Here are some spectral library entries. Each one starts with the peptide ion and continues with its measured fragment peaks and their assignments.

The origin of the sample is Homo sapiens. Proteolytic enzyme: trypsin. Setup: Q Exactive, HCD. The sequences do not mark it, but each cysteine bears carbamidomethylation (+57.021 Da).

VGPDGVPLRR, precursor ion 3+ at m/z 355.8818
84.05|0.059
84.08|0.075
86.10|0.198 (L/I immonium)
91.06|0.066
110.07|0.069
112.09|0.041 (R-NH3 immonium)
120.08|0.078
127.09|0.120 (internal GP-CO)
129.10|0.527 (a(2))
136.08|0.028
147.11|0.043
155.08|0.069 (internal GP)
157.10|0.173 (b(2))
175.12|0.203 (y(1))
185.09|0.059 (internal PD-CO)
213.09|0.052 (internal PD)
230.15|0.048
262.67|0.052 (y(4)-NH3++)
266.16|0.030
270.11|0.089 (internal GPD)
271.18|0.168 (y(4)++)
279.15|0.032
284.18|0.064
285.01|0.139
303.85|0.523 (y(8)+++)
323.18|0.034
327.13|0.032 (internal GPDG)
334.19|0.034
341.18|0.040
349.23|0.813 (y(6)++)
397.74|0.028 (y(7)-H2O++)
398.21|0.099
406.75|0.571 (y(7)++)
455.27|0.313 (y(8)++)
462.29|0.033
475.27|0.032 (y(9)-NH3++)
480.30|0.165
483.78|1.000 (y(9)++)
524.34|0.147 (y(4)-NH3)
541.36|0.177 (y(4))
Assignment confidence: 99%